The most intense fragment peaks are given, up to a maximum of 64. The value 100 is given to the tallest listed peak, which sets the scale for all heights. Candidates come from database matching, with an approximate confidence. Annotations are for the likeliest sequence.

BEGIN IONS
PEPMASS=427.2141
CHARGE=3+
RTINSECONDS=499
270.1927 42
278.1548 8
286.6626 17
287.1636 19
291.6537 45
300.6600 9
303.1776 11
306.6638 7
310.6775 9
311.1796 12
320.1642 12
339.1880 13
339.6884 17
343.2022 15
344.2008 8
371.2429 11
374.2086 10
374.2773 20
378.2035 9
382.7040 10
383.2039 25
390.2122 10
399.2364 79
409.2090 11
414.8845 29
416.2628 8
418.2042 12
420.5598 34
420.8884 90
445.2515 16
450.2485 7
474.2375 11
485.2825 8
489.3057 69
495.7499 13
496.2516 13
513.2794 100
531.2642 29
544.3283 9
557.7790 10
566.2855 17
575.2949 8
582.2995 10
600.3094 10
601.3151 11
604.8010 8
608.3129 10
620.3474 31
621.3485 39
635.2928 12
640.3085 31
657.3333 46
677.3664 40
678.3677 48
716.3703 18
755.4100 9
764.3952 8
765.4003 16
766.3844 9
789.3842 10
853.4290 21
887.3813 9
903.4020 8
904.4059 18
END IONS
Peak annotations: 374.2086 is y3; 418.2042 is b8++; 445.2515 is y4; 495.7499 is y9++; 496.2516 is y9++ 13C; 531.2642 is y10++; 544.3283 is y5; 604.8010 is y11++; 716.3703 is y7; 853.4290 is y8
Sequences that fit:
  AFAHHGDVAQAR (fairly confident)
Theoretical neutral mass: 1278.6218 Da; Bond coverage: 8 of 11; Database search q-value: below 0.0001; Source protein: Tetratricopeptide repeat protein (MXAN_4870, Q1D2U5); Position in protein: 342-353; Species: Myxococcus xanthus; Stretches of unproven order: G6-D7, Q10-R12

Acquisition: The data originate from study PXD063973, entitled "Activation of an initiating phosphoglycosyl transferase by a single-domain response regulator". Organism: Myxococcus xanthus DK 1622. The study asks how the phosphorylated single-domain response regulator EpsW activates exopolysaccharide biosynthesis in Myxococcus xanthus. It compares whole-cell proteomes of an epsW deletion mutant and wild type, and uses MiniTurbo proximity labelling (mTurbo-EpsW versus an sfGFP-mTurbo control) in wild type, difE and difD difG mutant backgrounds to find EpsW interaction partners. Sample details: strain: DK1622 background; material: cells. Proteolysis was carried out with trypsin. The instrument in this experiment was Orbitrap Exploris 480; ions were fragmented by HCD.